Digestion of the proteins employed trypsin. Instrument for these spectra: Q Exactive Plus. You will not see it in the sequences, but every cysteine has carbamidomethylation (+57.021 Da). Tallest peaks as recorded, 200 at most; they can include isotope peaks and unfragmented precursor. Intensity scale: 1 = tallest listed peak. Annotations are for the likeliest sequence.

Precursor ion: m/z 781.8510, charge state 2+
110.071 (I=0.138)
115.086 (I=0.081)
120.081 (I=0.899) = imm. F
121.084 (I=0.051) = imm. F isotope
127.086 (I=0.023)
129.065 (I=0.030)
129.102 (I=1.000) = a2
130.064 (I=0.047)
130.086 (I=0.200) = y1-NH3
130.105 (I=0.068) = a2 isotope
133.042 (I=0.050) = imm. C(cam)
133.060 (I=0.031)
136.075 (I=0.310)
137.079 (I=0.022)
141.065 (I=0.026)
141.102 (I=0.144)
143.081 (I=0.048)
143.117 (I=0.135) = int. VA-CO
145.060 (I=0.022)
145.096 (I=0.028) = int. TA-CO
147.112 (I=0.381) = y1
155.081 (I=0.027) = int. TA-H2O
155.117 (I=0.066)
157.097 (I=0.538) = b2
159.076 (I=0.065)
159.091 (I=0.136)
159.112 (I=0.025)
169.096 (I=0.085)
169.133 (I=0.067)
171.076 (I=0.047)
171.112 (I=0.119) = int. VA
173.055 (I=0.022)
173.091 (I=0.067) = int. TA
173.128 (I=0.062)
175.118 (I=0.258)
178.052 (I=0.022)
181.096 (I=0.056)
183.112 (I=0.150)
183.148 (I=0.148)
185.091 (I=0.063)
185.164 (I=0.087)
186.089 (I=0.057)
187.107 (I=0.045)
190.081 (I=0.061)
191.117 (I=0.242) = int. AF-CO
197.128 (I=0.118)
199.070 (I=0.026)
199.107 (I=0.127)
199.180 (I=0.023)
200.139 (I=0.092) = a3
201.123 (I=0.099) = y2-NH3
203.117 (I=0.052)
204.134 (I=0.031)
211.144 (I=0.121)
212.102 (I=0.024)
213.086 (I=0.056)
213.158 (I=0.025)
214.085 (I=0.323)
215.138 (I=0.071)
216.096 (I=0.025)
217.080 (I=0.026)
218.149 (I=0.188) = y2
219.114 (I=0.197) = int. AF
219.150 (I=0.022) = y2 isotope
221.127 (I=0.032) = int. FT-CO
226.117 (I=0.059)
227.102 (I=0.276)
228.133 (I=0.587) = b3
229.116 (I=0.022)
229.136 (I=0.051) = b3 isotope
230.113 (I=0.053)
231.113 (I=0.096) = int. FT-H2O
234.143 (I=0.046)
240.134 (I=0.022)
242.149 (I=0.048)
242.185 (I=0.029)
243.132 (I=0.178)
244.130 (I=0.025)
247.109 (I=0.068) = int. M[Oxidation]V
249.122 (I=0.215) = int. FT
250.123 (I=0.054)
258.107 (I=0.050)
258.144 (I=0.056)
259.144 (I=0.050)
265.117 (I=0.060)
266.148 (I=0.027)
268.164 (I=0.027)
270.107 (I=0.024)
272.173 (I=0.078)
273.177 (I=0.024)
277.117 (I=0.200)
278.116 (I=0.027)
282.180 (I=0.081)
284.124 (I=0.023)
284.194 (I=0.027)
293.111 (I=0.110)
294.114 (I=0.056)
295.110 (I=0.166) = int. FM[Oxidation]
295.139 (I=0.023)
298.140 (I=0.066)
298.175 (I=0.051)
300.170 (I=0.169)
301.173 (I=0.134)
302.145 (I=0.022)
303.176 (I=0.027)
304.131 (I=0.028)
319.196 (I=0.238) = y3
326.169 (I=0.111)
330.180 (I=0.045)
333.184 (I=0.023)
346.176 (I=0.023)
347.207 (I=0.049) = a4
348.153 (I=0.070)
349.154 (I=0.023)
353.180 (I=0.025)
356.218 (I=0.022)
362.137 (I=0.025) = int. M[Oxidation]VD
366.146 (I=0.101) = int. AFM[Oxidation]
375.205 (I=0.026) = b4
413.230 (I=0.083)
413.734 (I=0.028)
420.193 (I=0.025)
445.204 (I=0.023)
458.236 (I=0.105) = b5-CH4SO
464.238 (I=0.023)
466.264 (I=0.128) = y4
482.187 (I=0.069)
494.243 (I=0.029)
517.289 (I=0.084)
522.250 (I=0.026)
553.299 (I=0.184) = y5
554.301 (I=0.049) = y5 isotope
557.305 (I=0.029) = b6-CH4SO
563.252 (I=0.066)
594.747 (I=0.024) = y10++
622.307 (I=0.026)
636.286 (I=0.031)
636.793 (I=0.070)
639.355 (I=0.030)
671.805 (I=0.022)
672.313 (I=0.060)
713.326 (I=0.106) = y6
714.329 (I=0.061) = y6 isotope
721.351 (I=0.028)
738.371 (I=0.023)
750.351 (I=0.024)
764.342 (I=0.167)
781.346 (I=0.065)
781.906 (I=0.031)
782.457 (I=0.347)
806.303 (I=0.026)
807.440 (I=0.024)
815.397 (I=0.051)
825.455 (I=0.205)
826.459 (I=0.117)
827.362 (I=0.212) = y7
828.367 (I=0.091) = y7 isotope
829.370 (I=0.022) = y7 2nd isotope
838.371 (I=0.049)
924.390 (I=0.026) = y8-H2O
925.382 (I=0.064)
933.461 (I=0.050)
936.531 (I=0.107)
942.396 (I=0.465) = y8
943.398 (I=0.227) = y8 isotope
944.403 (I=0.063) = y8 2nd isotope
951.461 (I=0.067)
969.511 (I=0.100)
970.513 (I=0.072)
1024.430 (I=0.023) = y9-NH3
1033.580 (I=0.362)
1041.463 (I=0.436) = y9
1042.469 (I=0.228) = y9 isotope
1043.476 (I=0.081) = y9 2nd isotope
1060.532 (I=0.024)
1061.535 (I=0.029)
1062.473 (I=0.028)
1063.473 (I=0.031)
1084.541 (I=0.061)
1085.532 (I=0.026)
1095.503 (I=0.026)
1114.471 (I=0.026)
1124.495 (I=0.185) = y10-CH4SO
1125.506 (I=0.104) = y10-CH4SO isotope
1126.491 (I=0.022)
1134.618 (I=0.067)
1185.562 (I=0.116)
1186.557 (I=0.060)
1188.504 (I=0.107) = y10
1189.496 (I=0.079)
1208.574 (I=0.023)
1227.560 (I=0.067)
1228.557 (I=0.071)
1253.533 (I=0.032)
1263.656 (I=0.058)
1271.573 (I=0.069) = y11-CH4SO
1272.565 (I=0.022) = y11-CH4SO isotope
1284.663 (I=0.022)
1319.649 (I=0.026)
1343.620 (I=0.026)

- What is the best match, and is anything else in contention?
  GVAFM[Oxidation]VDNCSFTAK
Estimated confidence: firm

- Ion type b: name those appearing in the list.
  b2, b3 and b4.

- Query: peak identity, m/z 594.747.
  m/z 594.747 is labelled y10++, which refers to the last 10 residues (MVDNCSFTAK), charge 2+.

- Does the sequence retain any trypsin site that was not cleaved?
  No site was missed.